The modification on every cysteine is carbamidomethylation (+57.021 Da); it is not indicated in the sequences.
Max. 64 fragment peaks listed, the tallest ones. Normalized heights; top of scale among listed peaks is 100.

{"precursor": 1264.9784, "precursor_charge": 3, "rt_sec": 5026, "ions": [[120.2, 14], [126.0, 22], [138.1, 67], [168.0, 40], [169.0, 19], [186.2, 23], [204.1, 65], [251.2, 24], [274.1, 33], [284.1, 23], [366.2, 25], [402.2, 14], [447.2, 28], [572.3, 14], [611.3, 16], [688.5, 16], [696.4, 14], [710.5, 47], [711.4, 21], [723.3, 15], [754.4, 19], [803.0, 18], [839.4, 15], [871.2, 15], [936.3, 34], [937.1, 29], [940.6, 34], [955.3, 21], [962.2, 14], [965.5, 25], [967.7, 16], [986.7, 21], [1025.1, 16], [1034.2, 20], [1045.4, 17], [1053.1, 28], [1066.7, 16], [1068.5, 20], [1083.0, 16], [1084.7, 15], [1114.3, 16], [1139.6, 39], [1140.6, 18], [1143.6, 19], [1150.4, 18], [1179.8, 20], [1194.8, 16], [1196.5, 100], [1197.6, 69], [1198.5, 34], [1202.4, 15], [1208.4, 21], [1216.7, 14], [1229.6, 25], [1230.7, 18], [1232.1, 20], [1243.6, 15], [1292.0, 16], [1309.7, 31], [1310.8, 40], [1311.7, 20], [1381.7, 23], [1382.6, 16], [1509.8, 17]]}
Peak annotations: y5 = 710.5; y9 = 1139.6; y10 = 1196.5; y11 = 1309.7; y17^2 = 962.2; y21^2 = 1202.4; b2 = 251.2; b16^2 = 936.3; b18^2 = 1034.2; b4-18 = 447.2; b6-18 = 723.3; b13-18 = 1509.8; b18-18^2 = 1025.1; imm F = 120.2; y5 13C = 711.4; y9 13C = 1140.6; y10 13C = 1197.6
Peptide matches:
#1 YSLTYIYTGLSKHVEDVPAFQALGSLNDLQFFR 90%
Molecular formula: C177H262N42O51; Error: -1.7 ppm; Share of listed intensity explained: 33%; Cleavages seen: 8 of 32; Protein: Zinc-alpha-2-glycoprotein (AZGP1, P25311); Position in protein: 28-60; Protein's organism: Homo sapiens; Precursor neutral mass: 3791.913 Da; Order not shown by the fragments: Y1-S2, L3-K12, H13-D16, V17-P18, A19-A22, S25-D28, L29-R33

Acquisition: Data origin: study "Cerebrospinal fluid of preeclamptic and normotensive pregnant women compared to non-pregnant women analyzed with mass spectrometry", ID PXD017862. The biological source of the sample is Homo sapiens. Digestion of the proteins employed trypsin. Data were collected on Orbitrap Fusion Lumos. MS2 resolution: low (0.5 m/z tolerance).